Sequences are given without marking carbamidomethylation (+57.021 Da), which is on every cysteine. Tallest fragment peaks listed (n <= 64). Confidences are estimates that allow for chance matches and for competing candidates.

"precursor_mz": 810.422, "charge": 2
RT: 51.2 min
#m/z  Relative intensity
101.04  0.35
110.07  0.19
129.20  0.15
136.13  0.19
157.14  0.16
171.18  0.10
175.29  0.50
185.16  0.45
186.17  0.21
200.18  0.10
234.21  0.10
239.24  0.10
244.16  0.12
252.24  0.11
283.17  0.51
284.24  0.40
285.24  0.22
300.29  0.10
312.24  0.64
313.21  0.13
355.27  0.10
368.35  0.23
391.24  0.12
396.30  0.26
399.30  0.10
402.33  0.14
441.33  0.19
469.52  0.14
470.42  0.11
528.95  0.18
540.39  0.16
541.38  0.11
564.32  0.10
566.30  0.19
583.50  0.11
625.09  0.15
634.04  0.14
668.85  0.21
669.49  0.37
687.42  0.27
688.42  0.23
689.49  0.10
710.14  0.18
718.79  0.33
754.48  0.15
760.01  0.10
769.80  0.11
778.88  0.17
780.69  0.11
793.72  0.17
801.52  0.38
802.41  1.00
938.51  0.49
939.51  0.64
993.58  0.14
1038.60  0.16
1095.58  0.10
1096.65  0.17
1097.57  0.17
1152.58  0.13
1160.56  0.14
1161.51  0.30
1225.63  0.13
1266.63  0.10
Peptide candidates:
* LAVANNVHNFVEHR [99%]
Theoretical neutral mass: 1618.8328 Da
Matched intensity: 29%
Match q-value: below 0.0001
Precursor neutral mass: 1618.829 Da
Peak annotations:
- immonium H, 110.07
- y1-H2O or a2, 157.14
- y1, 175.29
- b2, 185.16
- y2, 312.24
- b4, 355.27
- y3 or a5, 441.33
- y4, 540.39
- b6-NH3, 566.30
- b6, 583.50
- y11²⁺, 668.85
- y5, 687.42
- y12²⁺, 718.79
- y7, 938.51

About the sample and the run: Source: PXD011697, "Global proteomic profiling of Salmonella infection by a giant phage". This one is from Salmonella phage SPN3US. Conditions of this sample: material: cells; medium: M9CA medium with glucose. The protease used was trypsin. Analysis was carried out on Orbitrap Fusion Lumos. MS2 resolution: low (0.5 m/z tolerance).